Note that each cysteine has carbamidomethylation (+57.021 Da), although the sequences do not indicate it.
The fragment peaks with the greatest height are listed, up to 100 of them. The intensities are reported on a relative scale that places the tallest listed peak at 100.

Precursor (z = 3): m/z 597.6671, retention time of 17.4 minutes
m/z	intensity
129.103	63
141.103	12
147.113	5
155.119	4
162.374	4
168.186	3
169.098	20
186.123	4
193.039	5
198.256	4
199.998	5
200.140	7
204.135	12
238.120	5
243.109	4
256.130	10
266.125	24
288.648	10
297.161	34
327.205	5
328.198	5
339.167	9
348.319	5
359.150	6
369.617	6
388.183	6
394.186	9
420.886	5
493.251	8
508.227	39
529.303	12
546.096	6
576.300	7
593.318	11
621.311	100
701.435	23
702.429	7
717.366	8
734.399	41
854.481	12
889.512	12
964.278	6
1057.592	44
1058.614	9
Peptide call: GAHQNIIPASTGAAKAVGK (99%)
Calculated mass: 1789.9799 Da; Error: -0.2 ppm; Explained intensity: 75%; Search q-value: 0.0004; Order not fixed by the main ion series: G1-H3, P8-A9, S10-T11, G12-V17
Marked peaks: y1-H2O (129.103), int PA-CO (141.103), y1 (147.113), int PA (169.098), y2-H2O (186.123), int AK (200.140), y2 (204.135), int PAS-H2O (238.120), int QN (243.109), int PAS (256.130), b3 (266.125), int GAAK (328.198), b4 (394.186), int HQNI (493.251), b5 (508.227), y12²⁺ (529.303), a6 (593.318), b6 (621.311), y8 (701.435), b7-NH3 (717.366), b7 (734.399), y10 (889.512), y12 (1057.592)

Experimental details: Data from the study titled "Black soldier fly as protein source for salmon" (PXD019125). Species of origin: Salmo salar. Enzyme used for proteolysis: trypsin. MS/MS on Q Exactive, fragmentation by HCD.